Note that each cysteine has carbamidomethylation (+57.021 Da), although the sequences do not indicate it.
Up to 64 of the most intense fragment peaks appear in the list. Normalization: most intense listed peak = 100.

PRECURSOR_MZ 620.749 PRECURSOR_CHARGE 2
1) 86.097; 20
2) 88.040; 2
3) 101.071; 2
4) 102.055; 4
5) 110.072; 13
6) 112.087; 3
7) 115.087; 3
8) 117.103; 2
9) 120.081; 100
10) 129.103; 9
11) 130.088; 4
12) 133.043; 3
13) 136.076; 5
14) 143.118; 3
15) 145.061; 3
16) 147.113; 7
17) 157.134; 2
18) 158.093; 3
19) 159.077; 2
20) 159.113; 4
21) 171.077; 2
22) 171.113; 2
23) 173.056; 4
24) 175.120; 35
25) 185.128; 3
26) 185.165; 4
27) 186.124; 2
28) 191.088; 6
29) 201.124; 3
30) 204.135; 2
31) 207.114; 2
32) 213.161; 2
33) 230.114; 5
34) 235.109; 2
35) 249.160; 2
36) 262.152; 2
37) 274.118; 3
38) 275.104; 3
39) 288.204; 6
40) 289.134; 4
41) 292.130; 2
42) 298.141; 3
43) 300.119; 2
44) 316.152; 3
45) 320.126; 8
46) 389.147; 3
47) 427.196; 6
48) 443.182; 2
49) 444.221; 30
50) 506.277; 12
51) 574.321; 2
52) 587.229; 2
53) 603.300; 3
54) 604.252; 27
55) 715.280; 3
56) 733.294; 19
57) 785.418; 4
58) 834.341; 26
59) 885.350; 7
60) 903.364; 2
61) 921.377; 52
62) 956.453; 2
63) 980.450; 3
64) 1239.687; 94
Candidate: DGFSTECPGDR - 99%
Elemental formula: C49H73N15O21S; Explained intensity: 56%; Bonds covered: 7 of 10; Protein: N-acetylmuramoyl-L-alanine amidase (SRIMR7_25030, A0ABY3Z628); Taxon: Streptomyces rimosus; Observed mass: 1239.483 Da; Residues whose order the peaks leave open: D1-G2, P8-D10
Interpreted peaks: {"a1": 88.040, "immonium E": 102.055, "immonium R-NH3": 112.087, "immonium F": 120.081, "immonium C(cam)": 133.043, "a2": 145.061, "y1-NH3": 158.093, "b2": 173.056, "y1": 175.120, "int FS-CO": 207.114, "int FS": 235.109, "a3": 292.130, "b3": 320.126, "b4-H2O": 389.147, "y4-NH3": 427.196, "y4": 444.221, "y5-NH3": 587.229, "y5": 604.252, "y6-H2O": 715.280, "y6": 733.294, "y7": 834.341, "y8-H2O": 903.364, "y8": 921.377}

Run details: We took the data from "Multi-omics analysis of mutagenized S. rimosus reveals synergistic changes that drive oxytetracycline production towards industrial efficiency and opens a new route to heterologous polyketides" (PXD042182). In terms of species, the sample is from Streptomyces rimosus subsp. rimosus. The sample: material: cells. The digestion used trypsin. What were the spectra measured on? Q Exactive HF. The peak lists were processed by MaxQuant, which moves fragments of known charge to their 1+ m/z.